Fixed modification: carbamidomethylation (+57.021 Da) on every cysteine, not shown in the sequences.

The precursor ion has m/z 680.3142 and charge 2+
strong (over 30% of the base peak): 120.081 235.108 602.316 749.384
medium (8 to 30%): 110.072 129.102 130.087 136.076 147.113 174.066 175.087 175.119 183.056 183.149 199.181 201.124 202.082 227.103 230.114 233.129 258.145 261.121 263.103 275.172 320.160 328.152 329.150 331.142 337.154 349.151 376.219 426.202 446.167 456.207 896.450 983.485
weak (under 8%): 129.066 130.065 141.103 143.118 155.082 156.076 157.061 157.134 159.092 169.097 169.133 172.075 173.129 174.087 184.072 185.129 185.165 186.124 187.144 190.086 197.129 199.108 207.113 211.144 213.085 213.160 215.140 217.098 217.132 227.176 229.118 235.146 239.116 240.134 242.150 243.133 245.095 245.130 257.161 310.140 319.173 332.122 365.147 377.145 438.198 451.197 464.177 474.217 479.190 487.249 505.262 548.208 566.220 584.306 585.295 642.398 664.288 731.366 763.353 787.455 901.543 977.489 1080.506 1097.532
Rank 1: DFNSFFPETQK [0.99]
Formula: C63H86N14O20
Theoretical neutral mass: 1358.6143 Da
Precursor error: -0.3 ppm
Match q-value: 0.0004
Order taken from the database: D1-F2
Peak identities: 120.08 (Imm-F); 129.10 (y1-H2O); 130.09 (y1-NH3); 147.11 (y1); 174.09 (int. NS-CO); 184.07 (int. NS-H2O); 199.11 (int. PE-CO); 202.08 (int. NS); 217.13 (int. FP-CO); 227.10 (int. PE); 230.11 (int. TQ); 235.11 (a2); 245.10 (b2-H2O); 245.13 (int. FP); 257.16 (y2-H2O); 258.15 (y2-NH3); 263.10 (b2); 275.17 (y2); 310.14 (int. PET-H2O); 328.15 (int. PET); 349.15 (a3); 376.22 (y3); 377.15 (b3); 446.17 (b4-H2O); 456.21 (int. PETQ); 464.18 (b4); 487.25 (y4-H2O); 505.26 (y4); 584.31 (y5-H2O); 602.32 (y5); 731.37 (y6-H2O); 749.38 (y6); 896.45 (y7); 983.49 (y8); 1080.51 (y9-NH3); 1097.53 (y9)

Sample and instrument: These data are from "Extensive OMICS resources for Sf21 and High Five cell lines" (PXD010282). The study's record names Spodoptera frugiperda and Trichoplusia ni. Sample conditions: strain: Sf21; material: cells; extract: tryptic peptides, high pH reversed-phase prefractionated; method: MaxQuant Andromeda peak list, HCD FTMS. Digested with trypsin. Peaks come from MaxQuant's processed lists, in which most multiply charged fragments are given as 1+.